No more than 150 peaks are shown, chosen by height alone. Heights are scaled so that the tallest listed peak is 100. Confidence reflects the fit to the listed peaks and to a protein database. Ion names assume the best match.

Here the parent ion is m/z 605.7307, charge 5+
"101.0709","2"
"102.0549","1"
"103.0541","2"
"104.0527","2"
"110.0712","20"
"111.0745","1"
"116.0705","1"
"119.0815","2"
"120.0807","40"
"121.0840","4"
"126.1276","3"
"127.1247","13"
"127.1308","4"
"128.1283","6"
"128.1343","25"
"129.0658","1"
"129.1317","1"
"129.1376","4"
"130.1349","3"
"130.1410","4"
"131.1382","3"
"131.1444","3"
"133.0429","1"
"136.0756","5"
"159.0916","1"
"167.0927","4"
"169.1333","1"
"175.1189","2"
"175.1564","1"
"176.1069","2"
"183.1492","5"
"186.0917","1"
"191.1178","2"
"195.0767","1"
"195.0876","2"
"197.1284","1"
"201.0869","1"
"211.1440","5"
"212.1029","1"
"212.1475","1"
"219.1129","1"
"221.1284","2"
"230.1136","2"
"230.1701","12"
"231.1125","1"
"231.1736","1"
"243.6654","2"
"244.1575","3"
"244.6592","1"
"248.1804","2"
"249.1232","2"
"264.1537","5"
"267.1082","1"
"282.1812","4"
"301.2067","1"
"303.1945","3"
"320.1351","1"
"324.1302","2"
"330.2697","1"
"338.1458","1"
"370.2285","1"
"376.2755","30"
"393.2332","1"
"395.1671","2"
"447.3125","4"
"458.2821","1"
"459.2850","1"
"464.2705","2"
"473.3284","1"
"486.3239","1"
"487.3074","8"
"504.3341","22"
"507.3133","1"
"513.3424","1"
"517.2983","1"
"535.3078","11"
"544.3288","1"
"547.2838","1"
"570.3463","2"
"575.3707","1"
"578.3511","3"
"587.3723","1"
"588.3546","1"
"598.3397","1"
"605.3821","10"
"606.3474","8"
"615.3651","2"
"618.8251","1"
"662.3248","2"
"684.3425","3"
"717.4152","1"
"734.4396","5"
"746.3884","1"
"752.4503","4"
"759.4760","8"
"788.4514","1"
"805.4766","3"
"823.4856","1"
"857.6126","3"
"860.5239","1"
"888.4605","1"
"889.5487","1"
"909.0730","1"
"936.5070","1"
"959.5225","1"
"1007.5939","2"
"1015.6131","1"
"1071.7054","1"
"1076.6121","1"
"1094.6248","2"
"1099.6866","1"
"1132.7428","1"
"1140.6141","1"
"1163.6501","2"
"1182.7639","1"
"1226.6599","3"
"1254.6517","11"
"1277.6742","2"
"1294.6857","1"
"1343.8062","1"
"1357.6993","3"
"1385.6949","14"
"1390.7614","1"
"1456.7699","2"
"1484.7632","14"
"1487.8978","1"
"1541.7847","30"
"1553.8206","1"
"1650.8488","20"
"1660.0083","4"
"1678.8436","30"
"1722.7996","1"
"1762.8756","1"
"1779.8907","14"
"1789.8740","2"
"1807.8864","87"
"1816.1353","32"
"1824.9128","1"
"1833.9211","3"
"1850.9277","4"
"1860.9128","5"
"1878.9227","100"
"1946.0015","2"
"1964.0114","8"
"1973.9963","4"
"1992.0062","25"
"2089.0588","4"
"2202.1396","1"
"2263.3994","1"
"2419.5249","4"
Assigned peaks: 376.28: y1, 504.33: y2, 303.19: y3(2+), 752.45: y4, 823.49: y5, 759.48: b3, 860.52: b4, 1007.59: b5, 1094.62: b6, 1254.65: b7, 1385.69: b8, 1484.76: b9, 1541.78: b10, 1678.84: b11, 1807.89: b12, 1878.92: b13, 1992.01: b14, 2089.06: b15, 2202.14: b16, 486.32: y2-H2O, 487.31: y2-NH3, 244.16: y2-NH3(2+), 587.37: y3-H2O, 588.35: y3-NH3, 734.44: y4-H2O, 805.48: y5-H2O, 1015.61: y7-H2O, 1076.61: b6-H2O, 618.83: b7-H2O(2+), 684.34: b8-H2O(2+), 1789.87: b12-H2O, 1860.91: b13-H2O, 1974.00: b14-H2O, 1226.66: a7, 1357.70: a8, 1456.77: a9, 1650.85: a11, 1779.89: a12, 1850.93: a13, 1964.01: a14, 167.09: internal-GH-CO, 183.15: internal-LP-CO, 191.12: internal-AF-CO, 195.09: internal-GH, 201.09: internal-EA, 211.14: internal-LP, 212.10: internal-TQ-H2O, 219.11: internal-AF, 221.13: internal-TF-CO, 230.11: internal-TQ, 231.11: internal-TF-H2O, 249.12: internal-TF, 267.11: internal-HE, 282.18: internal-ALP, 320.14: internal-HEA-H2O, 324.13: internal-GHE, 338.15: internal-HEA, 395.17: internal-GHEA, 101.07: imm. Q, 102.05: imm. E, 104.05: imm. M, 110.07: imm. H, 120.08: imm. F, 133.04: imm. C(cam), 230.17: intact tag, 126.13: reporter, 127.12: reporter, 127.13: reporter, 128.13: reporter, 128.13: reporter, 129.13: reporter, 129.14: reporter, 130.13: reporter, 130.14: reporter, 131.14: reporter, 131.14: reporter, 111.07: imm. H iso1, 121.08: imm. F iso1, 212.15: internal-LP iso1, 231.17: intact tag iso1, 244.66: y2-NH3(2+) iso1
Likeliest peptide: [+229.1629]-K[+229.1629]GDTFSC[+57.0215]MVGHEALPLAFTQK[+229.1629]
Conf.: 99%
Also possible: n/a
Molecular formula: C127[13C]12H221N30[15N]3O37S2 | Calculated mass: 3023.6181 Da | Precursor mass error: -0.3 ppm | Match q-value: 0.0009

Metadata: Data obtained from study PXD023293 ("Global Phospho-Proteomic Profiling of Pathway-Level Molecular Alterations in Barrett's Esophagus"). Source organism: Homo sapiens. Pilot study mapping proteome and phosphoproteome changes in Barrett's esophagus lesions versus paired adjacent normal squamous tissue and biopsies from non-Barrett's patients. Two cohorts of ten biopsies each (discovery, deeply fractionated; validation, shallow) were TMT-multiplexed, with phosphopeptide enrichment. Conditions of this sample: material: esophageal biopsy; multiplexed: Barrett's esophagus, paired adjacent normal and non-Barrett's control biopsies. Enzymatic digestion was performed using trypsin. Source instrument: Q Exactive HF-X. Processing: isotope clusters collapsed and converted to charge 1; other peaks left as measured.